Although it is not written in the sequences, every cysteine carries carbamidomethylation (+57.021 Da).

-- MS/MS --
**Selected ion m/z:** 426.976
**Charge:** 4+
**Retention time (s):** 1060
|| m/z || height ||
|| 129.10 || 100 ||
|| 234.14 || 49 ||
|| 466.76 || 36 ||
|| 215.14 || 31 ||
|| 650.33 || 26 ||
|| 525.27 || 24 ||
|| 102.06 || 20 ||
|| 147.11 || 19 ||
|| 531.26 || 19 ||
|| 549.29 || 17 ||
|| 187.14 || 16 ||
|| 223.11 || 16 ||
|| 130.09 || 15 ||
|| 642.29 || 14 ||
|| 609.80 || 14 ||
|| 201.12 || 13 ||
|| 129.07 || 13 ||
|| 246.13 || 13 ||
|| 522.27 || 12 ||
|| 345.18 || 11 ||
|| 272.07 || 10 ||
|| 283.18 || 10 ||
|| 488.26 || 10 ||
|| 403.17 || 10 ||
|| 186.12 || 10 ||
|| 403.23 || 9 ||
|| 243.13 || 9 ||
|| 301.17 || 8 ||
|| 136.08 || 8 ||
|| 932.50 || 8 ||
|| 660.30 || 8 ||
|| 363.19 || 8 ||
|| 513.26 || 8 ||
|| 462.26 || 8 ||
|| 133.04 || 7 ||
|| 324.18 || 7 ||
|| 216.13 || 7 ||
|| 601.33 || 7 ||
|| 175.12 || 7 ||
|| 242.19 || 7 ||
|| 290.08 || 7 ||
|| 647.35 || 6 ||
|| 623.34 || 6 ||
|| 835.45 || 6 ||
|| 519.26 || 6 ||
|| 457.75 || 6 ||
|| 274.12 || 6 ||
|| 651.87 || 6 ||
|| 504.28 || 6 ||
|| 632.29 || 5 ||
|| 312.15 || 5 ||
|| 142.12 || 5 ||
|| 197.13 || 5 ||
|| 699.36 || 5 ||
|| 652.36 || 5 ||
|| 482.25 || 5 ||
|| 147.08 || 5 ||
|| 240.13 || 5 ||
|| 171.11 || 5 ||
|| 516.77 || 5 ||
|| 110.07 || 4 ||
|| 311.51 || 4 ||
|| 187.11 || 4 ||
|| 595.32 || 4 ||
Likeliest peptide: LECLKEPGKTSVESK
Assignment confidence: very high, 99%
PTMs: only the fixed ones
Theoretical neutral mass: 1703.8764 Da
Explained intensity: 67%
Neutral mass: 1703.875 Da
Stretches of unproven order: K5-E6, G8-K9
Peaks accounted for:
- 102.06: immonium E
- 129.10: y(1)-H2O
- 130.09: y(1)-NH3
- 133.04: immonium C(cam)
- 147.11: y(1)
- 186.12: internal GK
- 187.11: internal SV
- 215.14: a(2)
- 216.13: y(2)-H2O
- 234.14: y(2)
- 242.19: internal LK
- 243.13: b(2)
- 246.13: internal CL-CO
- 272.07: internal EC-H2O
- 274.12: internal CL
- 283.18: internal PGK
- 290.08: internal EC
- 311.51: y(9)^3
- 345.18: y(3)-H2O
- 363.19: y(3)
- 403.17: b(3)
- 457.75: y(9)-H2O^2
- 462.26: y(4)
- 466.76: y(9)^2
- 488.26: y(13)^3
- 522.27: y(10)-H2O^2
- 531.26: y(14)^3
- 549.29: y(5)
- 595.32: y(11)^2
- 650.33: y(6)
- 651.87: y(12)^2
- 835.45: y(8)
- 932.50: y(9)

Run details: Sampled organism(s): Homo sapiens. Peptides were produced with trypsin as the protease. The data were collected using HCD fragmentation.